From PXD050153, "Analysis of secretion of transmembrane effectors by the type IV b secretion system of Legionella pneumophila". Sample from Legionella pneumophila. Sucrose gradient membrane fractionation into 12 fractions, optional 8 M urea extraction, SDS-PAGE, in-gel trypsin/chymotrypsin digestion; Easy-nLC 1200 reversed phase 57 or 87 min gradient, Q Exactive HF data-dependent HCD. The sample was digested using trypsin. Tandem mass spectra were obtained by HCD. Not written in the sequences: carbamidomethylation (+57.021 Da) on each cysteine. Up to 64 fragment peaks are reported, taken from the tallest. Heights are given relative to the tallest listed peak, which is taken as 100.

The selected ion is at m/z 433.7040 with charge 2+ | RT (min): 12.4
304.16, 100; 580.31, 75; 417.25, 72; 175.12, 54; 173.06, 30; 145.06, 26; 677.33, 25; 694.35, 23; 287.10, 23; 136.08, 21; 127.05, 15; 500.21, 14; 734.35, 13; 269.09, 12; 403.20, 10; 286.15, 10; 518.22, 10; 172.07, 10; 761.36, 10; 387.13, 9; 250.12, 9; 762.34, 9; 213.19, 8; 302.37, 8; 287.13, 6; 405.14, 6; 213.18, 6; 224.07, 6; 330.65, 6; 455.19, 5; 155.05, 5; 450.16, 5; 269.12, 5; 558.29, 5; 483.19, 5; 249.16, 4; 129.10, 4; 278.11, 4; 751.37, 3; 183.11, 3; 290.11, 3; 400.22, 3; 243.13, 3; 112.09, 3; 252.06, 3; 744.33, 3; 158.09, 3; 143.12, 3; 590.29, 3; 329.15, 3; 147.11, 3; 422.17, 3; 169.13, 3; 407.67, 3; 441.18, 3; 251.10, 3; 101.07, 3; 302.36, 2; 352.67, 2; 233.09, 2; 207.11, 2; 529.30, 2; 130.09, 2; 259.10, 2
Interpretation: DGNYIER
Reliability: firm
Other possibilities: nothing close
Monoisotopic mass: 865.3930 Da; Mass error: +0.5 ppm; Intensity explained: 73%; Bond coverage: 6 of 6; Protein: Small ribosomal subunit protein bS16 (rpsP, Q5ZYH3); Position in protein: 29-35; Protein's organism: Legionella pneumophila; Precursor neutral mass: 865.393 Da; Stretches of unproven order: none
Annotation: 175.12 = y1 +R, 304.16 = y2 +E, 417.25 = y3 +I, 580.31 = y4 +Y, 694.35 = y5 +N, 751.37 = y6 +G, 173.06 = b2 +DG, 287.10 = b3 +N, 450.16 = b4 +Y, 158.09 = y1-17, 286.15 = y2-18, 287.13 = y2-17, 400.22 = y3-17, 677.33 = y5-17, 734.35 = y6-17, 155.05 = b2-18, 269.09 = b3-18, 145.06 = a2, 259.10 = a3, 422.17 = a4, 172.07 = int. GN, 243.13 = int. IE, 250.12 = int. NY-28, 278.11 = int. NY, 112.09 = immonium R-17, 136.08 = immonium Y